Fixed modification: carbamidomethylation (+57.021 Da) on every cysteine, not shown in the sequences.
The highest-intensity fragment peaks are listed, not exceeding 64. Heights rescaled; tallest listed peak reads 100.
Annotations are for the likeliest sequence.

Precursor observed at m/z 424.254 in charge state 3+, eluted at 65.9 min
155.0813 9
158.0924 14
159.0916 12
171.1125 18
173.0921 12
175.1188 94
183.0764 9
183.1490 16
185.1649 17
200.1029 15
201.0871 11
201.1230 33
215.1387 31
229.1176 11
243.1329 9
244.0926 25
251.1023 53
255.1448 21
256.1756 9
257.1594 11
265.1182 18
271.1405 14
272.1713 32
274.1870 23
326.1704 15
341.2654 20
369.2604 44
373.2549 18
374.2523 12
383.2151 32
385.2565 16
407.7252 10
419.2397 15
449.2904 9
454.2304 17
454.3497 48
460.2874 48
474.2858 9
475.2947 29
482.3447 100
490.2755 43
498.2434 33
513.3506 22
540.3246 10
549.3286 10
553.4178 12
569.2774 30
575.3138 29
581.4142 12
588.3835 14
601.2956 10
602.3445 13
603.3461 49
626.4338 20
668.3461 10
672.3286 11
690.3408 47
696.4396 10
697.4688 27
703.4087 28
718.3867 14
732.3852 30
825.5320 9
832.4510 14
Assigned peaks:
* 175.1188 = y1 +R
* 274.1870 = y2 +V
* 373.2549 = y3 +V
* 460.2874 = y4 +S
* 575.3138 = y5 +D
* 690.3408 = y6 +D
* 256.1756 = b2 +RV
* 369.2604 = b3 +I
* 482.3447 = b4 +L
* 581.4142 = b5 +V
* 696.4396 = b6 +D
* 158.0924 = y1-NH3
* 257.1594 = y2-NH3
* 672.3286 = y6-H2O
* 341.2654 = a3
* 454.3497 = a4
* 553.4178 = a5
Top candidate: RVILVDDSVVR (prob. 99%)
PTMs: none
Formula: C55H99N17O17
Monoisotopic mass: 1269.7405 Da
Bond coverage: 9 of 10
Source protein: Amidophosphoribosyltransferase (purF, Q5LQ19)
Protein positions: 365-375
Organism: Ruegeria pomeroyi
Probably co-isolated: FPLDQVADAHR (3+, m/z 423.55): y3 383.2151, y4 498.2434, y5 569.2774, b5 601.2956, y6 668.3461

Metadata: The study's record names Alteromonas macleodii and Ruegeria pomeroyi DSS-3. Recorded for this sample: strain: DSS-3; material: cells; medium: glucose + acetate. Cleavage enzyme: trypsin. Run on Orbitrap Fusion.